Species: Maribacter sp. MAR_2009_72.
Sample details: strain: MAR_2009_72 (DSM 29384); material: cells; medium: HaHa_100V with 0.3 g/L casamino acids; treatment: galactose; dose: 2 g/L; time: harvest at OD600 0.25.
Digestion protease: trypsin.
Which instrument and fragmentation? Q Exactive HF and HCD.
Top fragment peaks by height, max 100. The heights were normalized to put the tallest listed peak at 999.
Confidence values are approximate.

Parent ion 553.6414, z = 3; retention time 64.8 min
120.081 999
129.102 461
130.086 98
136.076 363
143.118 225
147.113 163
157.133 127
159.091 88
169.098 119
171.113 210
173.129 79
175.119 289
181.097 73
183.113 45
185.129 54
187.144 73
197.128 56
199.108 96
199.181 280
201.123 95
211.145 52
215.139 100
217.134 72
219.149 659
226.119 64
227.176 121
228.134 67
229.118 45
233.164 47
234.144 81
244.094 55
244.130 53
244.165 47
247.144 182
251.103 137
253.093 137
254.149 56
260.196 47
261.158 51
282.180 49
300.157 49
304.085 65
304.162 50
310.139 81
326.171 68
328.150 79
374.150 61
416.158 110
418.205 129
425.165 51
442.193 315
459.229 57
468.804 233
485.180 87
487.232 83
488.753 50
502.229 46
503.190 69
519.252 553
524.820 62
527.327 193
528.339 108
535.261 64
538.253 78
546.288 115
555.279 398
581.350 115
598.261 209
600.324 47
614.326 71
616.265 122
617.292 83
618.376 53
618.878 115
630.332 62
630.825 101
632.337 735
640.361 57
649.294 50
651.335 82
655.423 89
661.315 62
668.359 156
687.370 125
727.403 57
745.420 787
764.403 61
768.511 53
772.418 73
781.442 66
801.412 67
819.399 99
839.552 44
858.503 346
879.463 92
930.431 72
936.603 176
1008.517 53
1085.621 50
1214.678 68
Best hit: FVPTENILILTNER, 99%
Modified residues: none
Molecular formula: C75H123N19O23
Monoisotopic mass: 1657.9039 Da
Matched intensity: 44%
Bond coverage: 9 of 13
Observed mass: 1657.902 Da
Peak identities:
m/z 175.119: y1
m/z 304.162: y2
m/z 418.205: y3
m/z 519.252: y4
m/z 632.337: y5
m/z 745.420: y6
m/z 858.503: y7
m/z 1214.678: y10
m/z 247.144: b2
m/z 801.412: b7
m/z 502.229: y4-NH3
m/z 614.326: y5-H2O
m/z 727.403: y6-H2O
m/z 219.149: a2
m/z 310.139: PTE-H2O internal
m/z 328.150: PTE internal
m/z 442.193: PTEN internal
m/z 555.279: PTENI internal
m/z 668.359: PTENIL internal
m/z 120.081: F immonium